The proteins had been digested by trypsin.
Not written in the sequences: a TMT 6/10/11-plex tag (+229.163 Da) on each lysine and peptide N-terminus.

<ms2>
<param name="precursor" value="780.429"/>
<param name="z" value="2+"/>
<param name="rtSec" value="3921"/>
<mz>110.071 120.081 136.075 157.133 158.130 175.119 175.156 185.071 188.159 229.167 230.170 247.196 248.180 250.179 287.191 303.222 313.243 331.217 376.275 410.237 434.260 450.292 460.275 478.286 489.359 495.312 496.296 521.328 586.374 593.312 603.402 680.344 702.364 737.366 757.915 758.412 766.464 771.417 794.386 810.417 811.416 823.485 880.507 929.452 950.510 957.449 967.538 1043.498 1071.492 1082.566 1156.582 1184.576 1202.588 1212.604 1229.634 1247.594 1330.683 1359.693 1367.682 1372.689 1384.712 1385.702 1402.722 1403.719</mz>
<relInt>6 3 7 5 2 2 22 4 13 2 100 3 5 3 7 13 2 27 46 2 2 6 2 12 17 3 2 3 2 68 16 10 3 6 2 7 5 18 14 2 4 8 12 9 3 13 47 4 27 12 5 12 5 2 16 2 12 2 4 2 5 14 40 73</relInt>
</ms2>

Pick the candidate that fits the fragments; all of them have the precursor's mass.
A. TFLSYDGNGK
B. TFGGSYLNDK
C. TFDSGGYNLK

Answer: C
Matched b and y ion counts: 6 for A, 6 for B and 18 for C.

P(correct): 0.99
Assignments:
mz,ion
120.081,immonium F
136.075,immonium Y
230.170,whole tag
303.222,a1
331.217,b1
376.275,y1
450.292,a2
460.275,b2-H2O
478.286,b2
489.359,y2
586.374,y3-NH3
593.312,b3
603.402,y3
680.344,b4
737.366,b5
766.464,y4
771.417,parent-H2O++
794.386,b6
823.485,y5
880.507,y6
929.452,a7
950.510,y7-NH3
957.449,b7
967.538,y7
1043.498,a8
1071.492,b8
1082.566,y8
1156.582,a9
1184.576,b9
1212.604,y9-NH3
1229.634,y9